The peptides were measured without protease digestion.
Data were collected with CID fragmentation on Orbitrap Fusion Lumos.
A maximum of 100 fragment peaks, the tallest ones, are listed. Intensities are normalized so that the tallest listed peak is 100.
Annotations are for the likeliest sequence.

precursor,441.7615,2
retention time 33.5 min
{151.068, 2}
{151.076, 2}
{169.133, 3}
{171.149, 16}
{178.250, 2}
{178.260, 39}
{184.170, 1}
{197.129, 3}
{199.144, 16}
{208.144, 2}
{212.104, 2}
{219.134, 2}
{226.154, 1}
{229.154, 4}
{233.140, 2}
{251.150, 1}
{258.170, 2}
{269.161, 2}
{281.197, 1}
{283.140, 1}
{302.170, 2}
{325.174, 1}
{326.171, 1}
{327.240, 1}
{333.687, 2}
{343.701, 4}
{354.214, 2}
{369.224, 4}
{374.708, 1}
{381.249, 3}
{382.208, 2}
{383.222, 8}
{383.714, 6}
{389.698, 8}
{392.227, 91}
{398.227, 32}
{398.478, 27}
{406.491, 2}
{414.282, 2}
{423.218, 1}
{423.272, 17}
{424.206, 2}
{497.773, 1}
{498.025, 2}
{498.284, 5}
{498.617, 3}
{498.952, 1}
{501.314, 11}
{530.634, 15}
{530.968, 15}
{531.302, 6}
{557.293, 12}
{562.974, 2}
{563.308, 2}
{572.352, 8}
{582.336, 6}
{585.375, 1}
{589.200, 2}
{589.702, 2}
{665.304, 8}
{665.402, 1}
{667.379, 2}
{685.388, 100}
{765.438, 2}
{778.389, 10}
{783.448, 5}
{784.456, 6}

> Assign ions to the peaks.
| m/z | ion |
|---|---|
| 501.314 | y5 |
| 572.352 | y6 +A |
| 343.701 | y7^2+ +N |
| 783.448 | y8 +P |
| 392.227 | y8^2+ |
| 197.129 | b2 +VP |
| 382.208 | b4 +NA |
| 765.438 | b8 |
| 383.222 | b8^2+ |
| 383.714 | y8-17^2+ |
| 374.708 | b8-17^2+ |
| 169.133 | a2 |
| 354.214 | a4 |
| 283.140 | internal PNA |

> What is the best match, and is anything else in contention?
1) VPNAGRGLV - very strong
Likely also present: VVKPPGSSL, charge 2, m/z 442.27; its peaks: b2 199.144, y2 219.134, b3 327.240, y6 557.293, b7 665.402, y7 685.388, y8 784.456